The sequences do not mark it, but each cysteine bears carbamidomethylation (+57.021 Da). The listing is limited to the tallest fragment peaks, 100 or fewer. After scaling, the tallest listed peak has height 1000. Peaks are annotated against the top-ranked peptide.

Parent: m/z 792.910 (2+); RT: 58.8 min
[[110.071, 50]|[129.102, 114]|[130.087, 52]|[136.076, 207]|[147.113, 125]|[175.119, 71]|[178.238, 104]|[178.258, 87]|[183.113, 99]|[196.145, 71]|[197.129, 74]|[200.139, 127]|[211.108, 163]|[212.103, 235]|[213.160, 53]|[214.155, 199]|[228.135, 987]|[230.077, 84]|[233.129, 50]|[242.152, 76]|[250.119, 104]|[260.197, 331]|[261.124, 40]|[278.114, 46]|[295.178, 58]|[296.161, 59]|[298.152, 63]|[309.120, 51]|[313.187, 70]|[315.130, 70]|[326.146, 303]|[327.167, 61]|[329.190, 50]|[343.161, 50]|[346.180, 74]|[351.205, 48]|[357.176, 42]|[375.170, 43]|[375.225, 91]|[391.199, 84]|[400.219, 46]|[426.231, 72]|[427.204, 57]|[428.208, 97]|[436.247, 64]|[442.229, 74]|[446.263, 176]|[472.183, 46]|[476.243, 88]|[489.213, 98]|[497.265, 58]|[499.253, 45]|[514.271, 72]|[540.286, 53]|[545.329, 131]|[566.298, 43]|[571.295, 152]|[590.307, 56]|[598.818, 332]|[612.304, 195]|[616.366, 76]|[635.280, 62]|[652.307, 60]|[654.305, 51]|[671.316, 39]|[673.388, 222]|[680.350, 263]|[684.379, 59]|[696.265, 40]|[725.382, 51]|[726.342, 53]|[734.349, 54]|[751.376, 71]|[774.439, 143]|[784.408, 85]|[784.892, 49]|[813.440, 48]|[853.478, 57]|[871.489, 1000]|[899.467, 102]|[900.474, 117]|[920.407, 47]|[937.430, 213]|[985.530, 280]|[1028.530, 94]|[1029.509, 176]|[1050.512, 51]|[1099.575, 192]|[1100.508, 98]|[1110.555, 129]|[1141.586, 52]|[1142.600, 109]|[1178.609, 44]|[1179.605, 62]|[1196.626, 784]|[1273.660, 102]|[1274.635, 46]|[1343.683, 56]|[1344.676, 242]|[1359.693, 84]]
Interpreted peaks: 175.12 = y1, 214.16 = a2, 242.15 = b2, 295.18 = b3-H2O, 296.16 = b3-NH3, 313.19 = b3, 427.20 = b4-NH3, 514.27 = y4, 540.29 = b5-NH3, 571.30 = y5, 684.38 = y6, 784.41 = p-NH3(2+), 899.47 = y8, 1028.53 = y9, 1141.59 = y10, 1343.68 = y12
Candidate peptides:
1. QIAMLESQLGPNQR: 90%
Modifications: none
Chemical formula: C66H113N21O22S
Monoisotopic mass: 1583.8090 Da
Matched intensity: 11%
Backbone bonds with an ion: 9 of 13
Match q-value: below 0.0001
Source protein: FdrA (Moth_2122, Q2RGM5)
Location: 333-346
Organism: Moorella thermoacetica
Precursor neutral mass: 1583.805 Da

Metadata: This sample is of Moorella thermoacetica ATCC 39073 origin. The enzyme used for digestion was trypsin. How were the spectra acquired? On Orbitrap Fusion Lumos, using HCD.